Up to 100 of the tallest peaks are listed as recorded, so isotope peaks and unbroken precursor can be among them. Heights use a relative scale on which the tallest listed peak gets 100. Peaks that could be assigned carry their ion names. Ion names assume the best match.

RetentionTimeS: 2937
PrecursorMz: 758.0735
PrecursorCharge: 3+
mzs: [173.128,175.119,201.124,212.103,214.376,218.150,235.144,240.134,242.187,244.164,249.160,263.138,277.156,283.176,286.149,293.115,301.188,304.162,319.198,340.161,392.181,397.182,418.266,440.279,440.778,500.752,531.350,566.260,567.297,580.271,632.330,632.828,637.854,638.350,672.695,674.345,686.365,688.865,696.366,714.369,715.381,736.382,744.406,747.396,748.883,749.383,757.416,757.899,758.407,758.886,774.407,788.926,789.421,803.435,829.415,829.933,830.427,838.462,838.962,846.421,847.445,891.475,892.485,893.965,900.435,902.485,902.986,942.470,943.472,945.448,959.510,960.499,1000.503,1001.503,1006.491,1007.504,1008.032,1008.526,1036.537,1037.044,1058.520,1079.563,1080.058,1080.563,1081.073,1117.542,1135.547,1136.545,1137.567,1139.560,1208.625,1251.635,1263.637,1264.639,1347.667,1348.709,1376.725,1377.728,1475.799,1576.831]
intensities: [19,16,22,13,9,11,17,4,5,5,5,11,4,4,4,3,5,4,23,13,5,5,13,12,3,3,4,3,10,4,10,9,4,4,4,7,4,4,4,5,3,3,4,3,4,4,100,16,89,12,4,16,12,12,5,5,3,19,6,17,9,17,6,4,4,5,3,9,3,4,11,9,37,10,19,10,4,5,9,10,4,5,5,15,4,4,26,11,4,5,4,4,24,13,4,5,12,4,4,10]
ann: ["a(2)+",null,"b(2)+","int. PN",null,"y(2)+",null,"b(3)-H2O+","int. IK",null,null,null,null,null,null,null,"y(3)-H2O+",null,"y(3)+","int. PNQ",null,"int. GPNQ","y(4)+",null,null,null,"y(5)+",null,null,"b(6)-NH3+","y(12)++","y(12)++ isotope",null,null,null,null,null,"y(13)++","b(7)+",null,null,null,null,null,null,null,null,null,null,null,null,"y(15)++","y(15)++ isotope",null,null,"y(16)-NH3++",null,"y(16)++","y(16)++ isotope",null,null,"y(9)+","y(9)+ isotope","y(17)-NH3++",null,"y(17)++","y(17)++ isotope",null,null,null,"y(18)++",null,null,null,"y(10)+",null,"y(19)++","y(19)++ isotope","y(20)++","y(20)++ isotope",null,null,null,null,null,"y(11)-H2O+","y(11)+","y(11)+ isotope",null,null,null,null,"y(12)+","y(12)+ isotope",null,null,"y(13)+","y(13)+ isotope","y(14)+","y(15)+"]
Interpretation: ISGPNQVTVIKEDGSSEIVTAK
Conf.: very strong, 99%
Also possible: none in contention
Modifications: none | Formula: C97H166N26O36 | Calculated monoisotopic mass: 2271.1958 Da | Explained intensity: 42% | Bond coverage: 16 of 21 | Protein: Dihydrolipoyl dehydrogenase (DPMN_117738, A0A9D4GJK4) | Position in protein: 154-175 | Protein's organism: Dreissena polymorpha

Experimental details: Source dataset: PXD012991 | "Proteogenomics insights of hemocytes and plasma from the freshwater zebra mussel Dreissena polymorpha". Sample: Dreissena polymorpha. Protease: trypsin. The instrument was Q Exactive.